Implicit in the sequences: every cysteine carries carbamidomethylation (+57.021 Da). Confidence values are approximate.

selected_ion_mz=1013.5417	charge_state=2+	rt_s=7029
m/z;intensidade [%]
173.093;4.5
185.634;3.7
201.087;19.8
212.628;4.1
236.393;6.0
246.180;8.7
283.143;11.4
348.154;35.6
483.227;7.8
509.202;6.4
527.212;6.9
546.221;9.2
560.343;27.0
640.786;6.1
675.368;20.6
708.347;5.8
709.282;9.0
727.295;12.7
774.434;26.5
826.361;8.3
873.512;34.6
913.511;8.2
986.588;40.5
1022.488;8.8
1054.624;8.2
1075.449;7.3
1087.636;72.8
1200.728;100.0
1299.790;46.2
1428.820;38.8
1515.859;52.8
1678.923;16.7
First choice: AEFYSEVLTLVVDGKEVK [secure]
Modifications: none
Chemical formula: C93H148N20O30
Precursor error: +0.9 ppm
Bond coverage: 13 of 17
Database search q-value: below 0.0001
Annotated peaks:
ion	m/z
a2	173.093
b2	201.087
y2	246.180
b3	348.154
internal-EFYS	527.212
y5	560.343
y6	675.368
b6-18	709.282
b6	727.295
y7	774.434
b7	826.361
y8	873.512
y16^2+	913.511
y9	986.588
b9-18	1022.488
y10	1087.636
y11	1200.728
y12	1299.790
y13	1428.820
y14	1515.859
y15	1678.923

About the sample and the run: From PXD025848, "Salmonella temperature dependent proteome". The sample comes from Salmonella enterica subsp. enterica serovar Typhimurium str. 14028S. The study examines how Salmonella Typhimurium adapts its proteome to growth outside the host, combining nutrient-rich (LB) or minimal (PCN) medium with growth temperatures from 8 °C to 37 °C. Whole-cell lysates of wild-type cultures at late-log phase were analysed by label-free quantification, with three biological replicates per condition. Each lower temperature was compared with 37 °C in the same medium. Recorded for this sample: strain: 14028s (NCTC 12023); genotype: wild type; material: whole cell lysate; treatment: growth temperature 20 °C; medium: LB medium. The peptides result from digestion with trypsin. MS instrument: Q Exactive.